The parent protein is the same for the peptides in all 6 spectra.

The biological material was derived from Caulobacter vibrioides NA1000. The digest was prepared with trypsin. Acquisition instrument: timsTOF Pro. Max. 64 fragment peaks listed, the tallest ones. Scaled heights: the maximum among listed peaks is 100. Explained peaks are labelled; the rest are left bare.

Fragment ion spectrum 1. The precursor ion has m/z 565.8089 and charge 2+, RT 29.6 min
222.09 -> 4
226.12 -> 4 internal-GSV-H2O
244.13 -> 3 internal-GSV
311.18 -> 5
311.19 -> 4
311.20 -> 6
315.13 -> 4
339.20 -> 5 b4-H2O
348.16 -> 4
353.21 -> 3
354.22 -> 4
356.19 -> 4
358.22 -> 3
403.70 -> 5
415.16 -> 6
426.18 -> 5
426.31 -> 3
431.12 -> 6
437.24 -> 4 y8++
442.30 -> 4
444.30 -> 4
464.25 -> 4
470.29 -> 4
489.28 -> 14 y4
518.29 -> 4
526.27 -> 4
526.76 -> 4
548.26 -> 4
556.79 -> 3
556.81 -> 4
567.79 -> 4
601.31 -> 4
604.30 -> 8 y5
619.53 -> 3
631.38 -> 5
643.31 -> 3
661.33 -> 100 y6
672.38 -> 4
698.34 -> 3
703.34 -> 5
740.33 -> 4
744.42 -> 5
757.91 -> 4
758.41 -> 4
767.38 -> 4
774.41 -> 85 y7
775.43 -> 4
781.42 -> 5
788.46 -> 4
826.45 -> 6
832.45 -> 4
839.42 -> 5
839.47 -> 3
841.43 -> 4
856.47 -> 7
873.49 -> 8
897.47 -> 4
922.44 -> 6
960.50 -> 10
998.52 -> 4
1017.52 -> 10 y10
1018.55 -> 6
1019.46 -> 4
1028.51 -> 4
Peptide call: LGSVIGDLNSR - 0.99

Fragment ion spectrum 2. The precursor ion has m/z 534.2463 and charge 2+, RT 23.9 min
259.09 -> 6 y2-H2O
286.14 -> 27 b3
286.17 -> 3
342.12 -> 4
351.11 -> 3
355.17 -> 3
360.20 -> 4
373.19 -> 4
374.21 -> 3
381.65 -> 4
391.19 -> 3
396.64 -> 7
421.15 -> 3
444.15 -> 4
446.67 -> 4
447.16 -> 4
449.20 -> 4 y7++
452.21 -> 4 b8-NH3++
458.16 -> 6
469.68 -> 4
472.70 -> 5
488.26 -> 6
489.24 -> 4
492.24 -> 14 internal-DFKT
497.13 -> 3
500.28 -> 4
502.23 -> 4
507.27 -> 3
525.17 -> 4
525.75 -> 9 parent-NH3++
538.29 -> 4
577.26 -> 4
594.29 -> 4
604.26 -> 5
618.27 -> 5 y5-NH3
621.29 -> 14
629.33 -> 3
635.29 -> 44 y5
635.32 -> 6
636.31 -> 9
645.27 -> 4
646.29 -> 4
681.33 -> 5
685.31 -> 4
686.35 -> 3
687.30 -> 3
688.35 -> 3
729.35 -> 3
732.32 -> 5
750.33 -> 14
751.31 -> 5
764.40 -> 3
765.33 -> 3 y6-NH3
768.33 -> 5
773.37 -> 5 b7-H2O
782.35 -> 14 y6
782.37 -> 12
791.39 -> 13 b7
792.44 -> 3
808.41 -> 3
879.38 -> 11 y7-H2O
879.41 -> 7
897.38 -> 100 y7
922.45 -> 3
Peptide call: GIDFKTEEE - 0.95

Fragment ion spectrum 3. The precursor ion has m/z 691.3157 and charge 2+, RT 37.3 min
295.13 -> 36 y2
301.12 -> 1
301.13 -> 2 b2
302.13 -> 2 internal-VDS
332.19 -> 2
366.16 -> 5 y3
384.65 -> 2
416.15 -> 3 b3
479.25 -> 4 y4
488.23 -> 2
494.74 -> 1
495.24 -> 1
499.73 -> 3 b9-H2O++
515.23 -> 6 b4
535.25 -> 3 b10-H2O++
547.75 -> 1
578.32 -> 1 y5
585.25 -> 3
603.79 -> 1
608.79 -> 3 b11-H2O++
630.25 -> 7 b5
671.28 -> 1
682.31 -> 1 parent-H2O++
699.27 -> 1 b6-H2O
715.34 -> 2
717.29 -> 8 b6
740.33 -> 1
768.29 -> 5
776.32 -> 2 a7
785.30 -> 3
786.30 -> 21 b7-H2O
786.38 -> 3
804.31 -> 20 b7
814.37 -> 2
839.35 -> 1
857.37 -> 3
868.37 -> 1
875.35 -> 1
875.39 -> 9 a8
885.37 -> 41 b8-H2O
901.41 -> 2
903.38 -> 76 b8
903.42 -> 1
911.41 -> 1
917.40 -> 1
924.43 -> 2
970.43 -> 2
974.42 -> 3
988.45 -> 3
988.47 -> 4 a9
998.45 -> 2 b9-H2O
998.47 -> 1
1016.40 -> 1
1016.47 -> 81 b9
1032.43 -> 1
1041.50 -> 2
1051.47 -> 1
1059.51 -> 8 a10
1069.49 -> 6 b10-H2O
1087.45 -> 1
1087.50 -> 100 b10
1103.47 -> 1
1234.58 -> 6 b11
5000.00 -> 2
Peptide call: YHDVDSSVLAFE - 0.99

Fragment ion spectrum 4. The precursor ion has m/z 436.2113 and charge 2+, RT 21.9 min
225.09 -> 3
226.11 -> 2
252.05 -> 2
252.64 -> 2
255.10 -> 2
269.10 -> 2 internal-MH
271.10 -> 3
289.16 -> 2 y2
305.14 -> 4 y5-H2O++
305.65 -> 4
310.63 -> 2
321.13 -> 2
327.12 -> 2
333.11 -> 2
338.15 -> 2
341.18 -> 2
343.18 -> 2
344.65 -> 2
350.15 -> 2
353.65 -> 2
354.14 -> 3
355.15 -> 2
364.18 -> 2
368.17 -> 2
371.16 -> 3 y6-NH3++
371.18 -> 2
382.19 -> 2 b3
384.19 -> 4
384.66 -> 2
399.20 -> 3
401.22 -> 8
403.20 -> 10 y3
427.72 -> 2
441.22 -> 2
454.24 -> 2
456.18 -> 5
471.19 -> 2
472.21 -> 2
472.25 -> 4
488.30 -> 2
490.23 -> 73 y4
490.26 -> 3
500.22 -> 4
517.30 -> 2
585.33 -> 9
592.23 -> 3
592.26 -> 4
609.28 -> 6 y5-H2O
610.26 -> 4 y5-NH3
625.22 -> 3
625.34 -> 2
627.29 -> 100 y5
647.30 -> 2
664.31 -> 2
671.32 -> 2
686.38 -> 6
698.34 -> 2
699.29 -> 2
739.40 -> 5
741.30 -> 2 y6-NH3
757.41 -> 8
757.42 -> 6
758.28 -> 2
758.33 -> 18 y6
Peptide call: LMHSNNR - 0.99

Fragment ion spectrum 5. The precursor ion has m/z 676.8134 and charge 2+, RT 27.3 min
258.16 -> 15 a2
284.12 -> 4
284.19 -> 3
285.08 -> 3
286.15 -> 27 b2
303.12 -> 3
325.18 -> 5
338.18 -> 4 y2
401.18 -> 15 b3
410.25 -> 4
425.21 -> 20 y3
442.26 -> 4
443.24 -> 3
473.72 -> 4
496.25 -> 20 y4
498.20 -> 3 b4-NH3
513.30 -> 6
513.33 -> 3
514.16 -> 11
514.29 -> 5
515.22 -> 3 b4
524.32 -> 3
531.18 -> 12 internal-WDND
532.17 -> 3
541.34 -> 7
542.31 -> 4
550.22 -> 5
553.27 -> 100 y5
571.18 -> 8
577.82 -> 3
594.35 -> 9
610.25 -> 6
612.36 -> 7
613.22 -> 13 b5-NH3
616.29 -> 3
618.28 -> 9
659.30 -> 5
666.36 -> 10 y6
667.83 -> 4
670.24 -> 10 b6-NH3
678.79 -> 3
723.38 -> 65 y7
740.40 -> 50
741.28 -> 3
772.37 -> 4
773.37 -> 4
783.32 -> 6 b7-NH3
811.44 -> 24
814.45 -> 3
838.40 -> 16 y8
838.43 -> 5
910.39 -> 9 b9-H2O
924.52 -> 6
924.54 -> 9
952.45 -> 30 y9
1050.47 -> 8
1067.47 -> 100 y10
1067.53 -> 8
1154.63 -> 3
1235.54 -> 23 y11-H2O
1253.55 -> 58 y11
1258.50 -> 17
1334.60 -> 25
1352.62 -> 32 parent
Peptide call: VWDNDGLGASYR - 0.99

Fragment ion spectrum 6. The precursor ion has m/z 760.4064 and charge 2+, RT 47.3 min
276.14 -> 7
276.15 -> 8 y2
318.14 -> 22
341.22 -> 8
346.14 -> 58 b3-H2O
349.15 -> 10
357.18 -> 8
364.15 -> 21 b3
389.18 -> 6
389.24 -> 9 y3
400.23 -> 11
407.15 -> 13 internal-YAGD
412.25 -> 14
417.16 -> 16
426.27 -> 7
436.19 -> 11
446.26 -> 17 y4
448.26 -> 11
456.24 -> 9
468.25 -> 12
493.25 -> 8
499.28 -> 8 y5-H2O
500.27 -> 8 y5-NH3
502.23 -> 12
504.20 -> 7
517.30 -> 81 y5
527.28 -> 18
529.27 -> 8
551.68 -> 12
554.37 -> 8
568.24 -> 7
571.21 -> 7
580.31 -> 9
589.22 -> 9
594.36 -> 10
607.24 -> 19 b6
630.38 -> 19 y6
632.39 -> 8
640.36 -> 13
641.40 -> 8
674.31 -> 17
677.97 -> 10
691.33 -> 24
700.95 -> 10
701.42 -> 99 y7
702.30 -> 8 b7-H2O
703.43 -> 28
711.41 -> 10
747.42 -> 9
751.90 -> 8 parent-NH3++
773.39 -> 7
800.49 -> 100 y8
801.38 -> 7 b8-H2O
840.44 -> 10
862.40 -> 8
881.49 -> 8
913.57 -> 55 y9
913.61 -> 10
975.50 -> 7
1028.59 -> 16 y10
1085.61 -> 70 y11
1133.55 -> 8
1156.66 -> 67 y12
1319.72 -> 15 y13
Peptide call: EAYAGDIVALAGLKE - 0.99

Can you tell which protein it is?
Elongation factor G (fusA, B8H414).

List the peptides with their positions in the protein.
VWDNDGLGASYR (185-196), GIDFKTEEE (290-298), LMHSNNR (357-363), EAYAGDIVALAGLKE (368-382), YHDVDSSVLAFE (572-583), LGSVIGDLNSR (617-627).

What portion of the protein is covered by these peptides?
They cover 10% of the protein, 66 of its 692 residues.